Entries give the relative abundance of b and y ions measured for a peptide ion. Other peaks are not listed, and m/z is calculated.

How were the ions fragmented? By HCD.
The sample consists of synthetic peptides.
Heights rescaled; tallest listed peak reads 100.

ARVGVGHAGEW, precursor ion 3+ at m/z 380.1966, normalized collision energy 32
205.097 9% (y1)
228.146 5% (b2)
327.214 2% (b3)
339.196 68% (b7^2+)
374.714 18% (b8^2+)
384.235 16% (b4)
403.225 26% (b9^2+)
467.746 7% (b10^2+)
483.304 9% (b5)
540.325 100% (b6)
677.384 12% (b7)
805.443 2% (b9)

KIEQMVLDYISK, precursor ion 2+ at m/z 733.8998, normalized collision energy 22
147.113 18% (y1)
234.145 86% (y2)
242.186 29% (b2)
347.229 17% (y3)
371.229 25% (b3)
499.287 7% (b4)
510.292 100% (y4)
548.789 4% (y9^2+)
560.789 11% (b9^2+)
613.310 11% (y10^2+)
625.319 25% (y5)
630.328 19% (b5)
660.847 6% (b11^2+)
669.852 10% (y11^2+)
729.396 25% (b6)
738.403 38% (y6)
837.472 34% (y7)
842.480 19% (b7)
957.507 76% (b8)
968.512 26% (y8)
1096.571 34% (y9)
1120.571 28% (b9)
1225.613 78% (y10)
1233.655 52% (b10)
1320.687 18% (b11)
1338.697 50% (y11)

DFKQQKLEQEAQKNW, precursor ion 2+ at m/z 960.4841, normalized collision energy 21
319.140 7% (y2)
447.235 20% (y3)
519.256 6% (b4)
575.294 7% (y4)
646.331 11% (y5)
647.315 9% (b5)
737.370 10% (b12^2+)
765.389 7% (y12^2+)
775.410 17% (b6)
801.418 92% (b13^2+)
829.436 19% (y13^2+)
858.439 100% (b14^2+)
888.494 11% (b7)
902.971 93% (y14^2+)
1017.536 14% (b8)
1032.474 11% (y8)
1145.559 11% (y9)
1274.638 10% (b10)
1345.675 5% (b11)
1473.733 6% (b12)